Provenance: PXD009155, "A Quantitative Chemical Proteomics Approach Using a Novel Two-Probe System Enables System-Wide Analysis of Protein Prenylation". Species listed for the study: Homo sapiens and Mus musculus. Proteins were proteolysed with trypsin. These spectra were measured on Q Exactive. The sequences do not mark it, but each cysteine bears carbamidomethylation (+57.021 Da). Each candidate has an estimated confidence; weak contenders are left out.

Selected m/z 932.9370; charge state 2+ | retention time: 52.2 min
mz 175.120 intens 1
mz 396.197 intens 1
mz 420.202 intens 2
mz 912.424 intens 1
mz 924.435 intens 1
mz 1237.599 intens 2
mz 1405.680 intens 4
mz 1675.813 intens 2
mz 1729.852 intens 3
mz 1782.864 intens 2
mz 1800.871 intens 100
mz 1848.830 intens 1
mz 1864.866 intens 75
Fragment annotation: 175.120 (y1) | 396.197 (b3-CH4SO) | 420.202 (y3) | 912.424 (y7) | 924.435 (precursor-NH3++) | 1237.599 (y10) | 1405.680 (y12) | 1675.813 (y14) | 1864.866 (precursor)
Match: (ac)-M(ox)NRPAPVEISYENMR (probable, 90%)
Mods: acetylation on the N-terminus and oxidation on M1
Elemental formula: C78H125N23O26S2
Theoretical neutral mass: 1863.8608 Da
Mass error: -0.7 ppm
Intensity explained: 46%
Protein: Protein tyrosine phosphatase type IVA 2 (PTP4A2, Q12974)
Protein's organism: Homo sapiens